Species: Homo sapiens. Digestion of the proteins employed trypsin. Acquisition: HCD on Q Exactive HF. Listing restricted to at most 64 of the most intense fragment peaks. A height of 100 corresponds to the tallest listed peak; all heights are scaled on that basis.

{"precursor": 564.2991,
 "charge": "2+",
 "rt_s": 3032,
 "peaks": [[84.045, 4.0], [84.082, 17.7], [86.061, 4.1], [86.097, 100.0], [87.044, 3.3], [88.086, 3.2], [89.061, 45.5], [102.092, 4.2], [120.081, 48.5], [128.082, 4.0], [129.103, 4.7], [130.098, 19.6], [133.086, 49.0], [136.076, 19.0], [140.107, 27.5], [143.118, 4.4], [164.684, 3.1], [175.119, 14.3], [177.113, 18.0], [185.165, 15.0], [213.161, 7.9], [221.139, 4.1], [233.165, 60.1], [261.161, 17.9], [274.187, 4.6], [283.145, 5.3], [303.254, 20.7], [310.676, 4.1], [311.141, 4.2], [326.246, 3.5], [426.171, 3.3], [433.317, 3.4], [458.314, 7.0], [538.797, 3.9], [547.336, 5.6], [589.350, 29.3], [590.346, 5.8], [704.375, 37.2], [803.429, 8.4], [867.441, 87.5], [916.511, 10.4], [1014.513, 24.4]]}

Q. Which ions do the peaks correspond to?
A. {"y1 +R": 175.119, "y2 +V": 274.187, "y3 +K(prop)": 458.314, "y4 +M": 589.350, "y5 +D": 704.375, "y6 +Y": 867.441, "y7 +F": 1014.513, "b2 +IF": 261.161, "a2": 233.165, "FY-28 internal": 283.145, "FY internal": 311.141, "immonium L/I": 86.097, "immonium F": 120.081, "immonium Y": 136.076}

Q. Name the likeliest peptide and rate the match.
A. IFYDMK(prop)VR (prob. 90%)

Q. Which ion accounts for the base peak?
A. m/z 86.097 is assigned as immonium L/I, that is, the immonium ion of leucine or isoleucine.